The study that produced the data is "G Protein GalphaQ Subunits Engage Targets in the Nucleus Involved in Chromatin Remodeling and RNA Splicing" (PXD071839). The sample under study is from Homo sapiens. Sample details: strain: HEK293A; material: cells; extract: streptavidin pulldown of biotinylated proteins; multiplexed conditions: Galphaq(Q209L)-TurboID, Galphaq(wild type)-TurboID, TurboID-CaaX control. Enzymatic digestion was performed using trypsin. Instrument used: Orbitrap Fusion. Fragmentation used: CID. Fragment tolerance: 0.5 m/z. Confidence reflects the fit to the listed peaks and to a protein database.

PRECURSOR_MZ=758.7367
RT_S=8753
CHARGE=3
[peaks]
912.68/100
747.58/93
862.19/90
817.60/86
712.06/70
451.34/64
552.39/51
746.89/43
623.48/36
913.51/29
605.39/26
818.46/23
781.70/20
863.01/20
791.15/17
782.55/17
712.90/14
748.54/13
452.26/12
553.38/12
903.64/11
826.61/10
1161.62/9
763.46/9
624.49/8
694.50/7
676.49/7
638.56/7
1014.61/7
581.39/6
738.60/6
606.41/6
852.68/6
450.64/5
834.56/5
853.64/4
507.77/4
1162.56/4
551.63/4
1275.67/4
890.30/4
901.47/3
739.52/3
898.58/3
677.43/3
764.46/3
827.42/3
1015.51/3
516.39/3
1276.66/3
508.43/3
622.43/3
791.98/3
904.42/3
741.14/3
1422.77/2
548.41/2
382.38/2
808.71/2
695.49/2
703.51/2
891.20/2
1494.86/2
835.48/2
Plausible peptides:
1) [+304.2071]-DFGNYLFNFASAATK[+304.2071] (prob. 99%)
Elemental formula: C94[13C]14H158N20[15N]4O29
Explained intensity: 77%
Cleavages seen: 10 of 14
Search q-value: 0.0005
From protein: Synapse-associated protein 1 (SYAP1, Q96A49)
Position in protein: 56-70
Protein's organism: Homo sapiens
Observed mass: 2273.188 Da
Order not fixed by the main ion series: D1-Y5
Marked peaks:
  912.68 b14^2
  747.58 b10^2
  862.19 b13^2
  817.60 b12-H2O^2
  712.06 b9^2
  451.34 y1
  552.39 y2
  623.48 y3
  605.39 y3-H2O
  781.70 y5 or b11-H2O^2
  791.15 b11^2
  452.26 y1 13C
  553.38 y2 13C
  903.64 b14-H2O^2
  826.61 b12^2
  1161.62 b7
  763.46 y5-H2O
  624.49 y3 13C
  694.50 y4
  676.49 y4-H2O
  638.56 b8^2
  1014.61 b6
  581.39 b7^2
  852.68 y6
  834.56 y6-H2O
  1162.56 b7 13C
  1275.67 b8
  901.47 b5
  1015.51 b6 13C
  1276.66 b8 13C
  1422.77 b9
  548.41 y8-H2O^2
  695.49 y4 13C
  835.48 y6-H2O 13C